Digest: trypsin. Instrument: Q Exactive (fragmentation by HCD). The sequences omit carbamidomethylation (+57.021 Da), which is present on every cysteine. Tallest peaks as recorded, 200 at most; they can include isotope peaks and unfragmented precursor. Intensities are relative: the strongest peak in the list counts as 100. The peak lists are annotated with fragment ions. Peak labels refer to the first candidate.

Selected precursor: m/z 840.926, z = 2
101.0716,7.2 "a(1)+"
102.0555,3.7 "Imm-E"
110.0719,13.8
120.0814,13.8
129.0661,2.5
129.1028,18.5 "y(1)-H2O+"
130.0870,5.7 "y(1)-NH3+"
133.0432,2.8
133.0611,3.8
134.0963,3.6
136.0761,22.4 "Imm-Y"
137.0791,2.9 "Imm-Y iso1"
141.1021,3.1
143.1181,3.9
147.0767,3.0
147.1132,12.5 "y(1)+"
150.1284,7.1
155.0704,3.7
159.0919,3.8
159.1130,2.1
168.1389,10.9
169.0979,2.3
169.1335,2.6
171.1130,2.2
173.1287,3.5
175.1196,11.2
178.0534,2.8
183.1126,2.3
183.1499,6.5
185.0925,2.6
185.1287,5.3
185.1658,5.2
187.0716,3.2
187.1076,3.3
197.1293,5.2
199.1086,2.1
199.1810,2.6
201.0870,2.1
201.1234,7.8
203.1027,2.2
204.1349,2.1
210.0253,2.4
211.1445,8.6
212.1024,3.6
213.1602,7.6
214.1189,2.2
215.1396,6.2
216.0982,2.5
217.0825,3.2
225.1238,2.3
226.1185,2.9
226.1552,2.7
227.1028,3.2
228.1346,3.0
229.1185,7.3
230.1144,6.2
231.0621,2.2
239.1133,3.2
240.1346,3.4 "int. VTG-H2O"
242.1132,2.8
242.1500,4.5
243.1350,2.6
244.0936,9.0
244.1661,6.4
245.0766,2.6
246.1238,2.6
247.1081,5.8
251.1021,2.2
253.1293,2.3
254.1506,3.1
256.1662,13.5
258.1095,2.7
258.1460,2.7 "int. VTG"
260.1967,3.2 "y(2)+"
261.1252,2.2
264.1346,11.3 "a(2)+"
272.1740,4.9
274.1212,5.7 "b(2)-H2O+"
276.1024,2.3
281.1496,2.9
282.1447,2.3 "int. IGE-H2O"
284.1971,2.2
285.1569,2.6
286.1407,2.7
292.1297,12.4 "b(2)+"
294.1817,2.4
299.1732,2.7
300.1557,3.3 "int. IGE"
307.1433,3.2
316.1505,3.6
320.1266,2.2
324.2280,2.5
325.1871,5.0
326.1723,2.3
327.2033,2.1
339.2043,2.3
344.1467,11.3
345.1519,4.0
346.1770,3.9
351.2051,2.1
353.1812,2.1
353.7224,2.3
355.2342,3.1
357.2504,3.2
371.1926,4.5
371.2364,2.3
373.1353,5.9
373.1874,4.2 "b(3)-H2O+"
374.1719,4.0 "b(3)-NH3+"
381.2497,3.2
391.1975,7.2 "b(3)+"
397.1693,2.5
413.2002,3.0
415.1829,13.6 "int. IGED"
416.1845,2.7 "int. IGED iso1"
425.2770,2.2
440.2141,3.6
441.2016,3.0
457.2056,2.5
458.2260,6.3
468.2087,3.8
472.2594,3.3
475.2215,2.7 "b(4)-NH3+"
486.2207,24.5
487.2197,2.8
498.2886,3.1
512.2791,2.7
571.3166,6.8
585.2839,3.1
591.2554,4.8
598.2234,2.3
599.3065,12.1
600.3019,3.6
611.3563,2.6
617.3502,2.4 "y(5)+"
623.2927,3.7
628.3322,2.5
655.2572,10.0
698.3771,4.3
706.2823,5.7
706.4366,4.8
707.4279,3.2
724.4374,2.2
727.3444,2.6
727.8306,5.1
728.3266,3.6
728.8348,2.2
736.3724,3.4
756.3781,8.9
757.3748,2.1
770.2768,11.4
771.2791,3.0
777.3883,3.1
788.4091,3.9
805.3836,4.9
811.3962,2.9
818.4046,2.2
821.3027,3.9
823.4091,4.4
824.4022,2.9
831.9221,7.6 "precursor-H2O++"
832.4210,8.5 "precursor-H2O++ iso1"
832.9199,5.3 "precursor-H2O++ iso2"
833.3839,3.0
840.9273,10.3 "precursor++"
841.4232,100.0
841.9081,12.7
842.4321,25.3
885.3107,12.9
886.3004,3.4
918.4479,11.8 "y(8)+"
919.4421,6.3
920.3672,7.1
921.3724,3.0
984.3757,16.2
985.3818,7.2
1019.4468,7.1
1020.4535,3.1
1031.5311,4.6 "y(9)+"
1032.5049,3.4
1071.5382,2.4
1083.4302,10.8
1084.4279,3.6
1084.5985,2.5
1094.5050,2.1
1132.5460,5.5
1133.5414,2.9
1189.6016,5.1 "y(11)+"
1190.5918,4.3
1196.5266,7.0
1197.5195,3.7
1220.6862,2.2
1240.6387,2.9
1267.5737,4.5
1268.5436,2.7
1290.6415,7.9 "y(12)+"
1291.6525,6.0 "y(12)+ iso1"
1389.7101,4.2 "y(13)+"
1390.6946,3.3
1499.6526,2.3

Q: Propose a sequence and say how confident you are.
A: QYVTGTIGEDEDLIK (99%)

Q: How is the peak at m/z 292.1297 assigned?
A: m/z 292.1297 represents b(2)+, namely the first 2 residues (QY), charge 1+.

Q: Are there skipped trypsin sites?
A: No missed sites.